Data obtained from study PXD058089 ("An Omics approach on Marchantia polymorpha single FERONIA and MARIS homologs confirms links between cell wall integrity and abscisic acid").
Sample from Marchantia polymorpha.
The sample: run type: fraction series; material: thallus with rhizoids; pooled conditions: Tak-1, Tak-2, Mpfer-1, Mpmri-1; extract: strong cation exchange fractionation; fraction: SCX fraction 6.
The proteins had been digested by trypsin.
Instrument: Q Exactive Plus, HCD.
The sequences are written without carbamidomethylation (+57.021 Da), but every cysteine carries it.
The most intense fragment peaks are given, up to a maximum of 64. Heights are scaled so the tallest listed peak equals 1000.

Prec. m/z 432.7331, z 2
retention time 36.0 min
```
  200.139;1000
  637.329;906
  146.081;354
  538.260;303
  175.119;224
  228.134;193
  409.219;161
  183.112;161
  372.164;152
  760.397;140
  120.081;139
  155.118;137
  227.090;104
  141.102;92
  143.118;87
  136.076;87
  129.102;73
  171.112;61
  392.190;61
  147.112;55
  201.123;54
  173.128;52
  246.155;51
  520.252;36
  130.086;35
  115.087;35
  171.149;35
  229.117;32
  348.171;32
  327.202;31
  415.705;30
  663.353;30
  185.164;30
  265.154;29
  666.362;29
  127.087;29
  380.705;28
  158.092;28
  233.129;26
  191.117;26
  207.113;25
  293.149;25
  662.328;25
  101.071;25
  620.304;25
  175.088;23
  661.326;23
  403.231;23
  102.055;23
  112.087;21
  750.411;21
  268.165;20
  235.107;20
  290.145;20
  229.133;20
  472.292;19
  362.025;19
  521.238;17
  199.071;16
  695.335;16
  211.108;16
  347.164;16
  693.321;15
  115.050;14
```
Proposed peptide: NIVEYAR
Chance of being right: 99%
PTMs: none; Elemental formula: C38H61N11O12; Calculated mass: 863.4501 Da; Precursor mass error: +1.8 ppm; Share of listed intensity explained: 59%; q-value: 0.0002; Measured neutral mass: 863.452 Da; Stretches of unproven order: none
Peak labels: 175.119 y1, 246.155 y2, 409.219 y3, 538.260 y4, 637.329 y5, 750.411 y6, 228.134 b2, 327.202 b3, 158.092 y1-17, 392.190 y3-17, 520.252 y4-18, 521.238 y4-17, 620.304 y5-17, 211.108 b2-17, 200.139 a2, 201.123 int VE-28, 207.113 int YA-28, 229.117 int VE, 235.107 int YA, 102.055 imm E, 112.087 imm R-17, 136.076 imm Y